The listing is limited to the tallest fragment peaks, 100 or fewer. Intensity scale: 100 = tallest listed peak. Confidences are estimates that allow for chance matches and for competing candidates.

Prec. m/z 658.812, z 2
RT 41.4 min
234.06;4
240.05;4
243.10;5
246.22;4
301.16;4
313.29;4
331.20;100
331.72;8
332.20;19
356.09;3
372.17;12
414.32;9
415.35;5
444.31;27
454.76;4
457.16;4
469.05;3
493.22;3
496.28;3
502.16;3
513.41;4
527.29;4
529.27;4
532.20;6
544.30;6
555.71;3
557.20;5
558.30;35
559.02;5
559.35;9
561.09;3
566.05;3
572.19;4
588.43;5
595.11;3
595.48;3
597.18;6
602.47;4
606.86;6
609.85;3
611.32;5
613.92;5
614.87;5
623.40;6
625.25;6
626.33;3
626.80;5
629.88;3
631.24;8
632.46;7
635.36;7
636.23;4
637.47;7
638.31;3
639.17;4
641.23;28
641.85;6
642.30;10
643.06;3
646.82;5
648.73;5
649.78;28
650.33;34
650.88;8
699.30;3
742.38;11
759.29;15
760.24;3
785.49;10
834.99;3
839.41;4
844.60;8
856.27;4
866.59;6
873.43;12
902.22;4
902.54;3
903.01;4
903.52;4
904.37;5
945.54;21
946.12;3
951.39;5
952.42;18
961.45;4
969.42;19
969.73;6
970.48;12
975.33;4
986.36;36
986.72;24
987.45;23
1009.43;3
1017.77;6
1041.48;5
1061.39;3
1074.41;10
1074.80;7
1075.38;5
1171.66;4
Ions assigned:
ion	m/z
y3 +PSK	331.20
y4 +L	444.31
y5 +N	558.30
y7 +QV	785.49
y8 +C[Carbamidomethyl]	945.54
y9 +E	1074.41
b3 +NGA	243.10
b4 +E	372.17
b5 +C[Carbamidomethyl]	532.20
b7 +QV	759.29
b8 +N	873.43
b9 +L	986.36
b7-NH3	742.38
b9-NH3	969.42
parent-H2O(2+)	649.78
b7 M+1	760.24
Candidate sequences:
1. NGAEC[Carbamidomethyl]QVNLPSK [firm, 99%]
Mods: carbamidomethylation on C5
Molecular formula: C53H89N17O20S
Residues whose order the peaks leave open: N1-A3, Q6-V7, P10-K12

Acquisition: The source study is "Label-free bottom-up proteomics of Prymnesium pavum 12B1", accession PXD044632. The material is from Prymnesium parvum. Experimental condition: strain: 12B1; material: lyophilized cell pellet; extract: tryptic peptides (urea/SDS lysate). The proteins underwent trypsin digestion. Fragmentation by CID; spectra measured on Orbitrap Fusion. Low-resolution MS/MS; allow 0.5 m/z on fragment masses.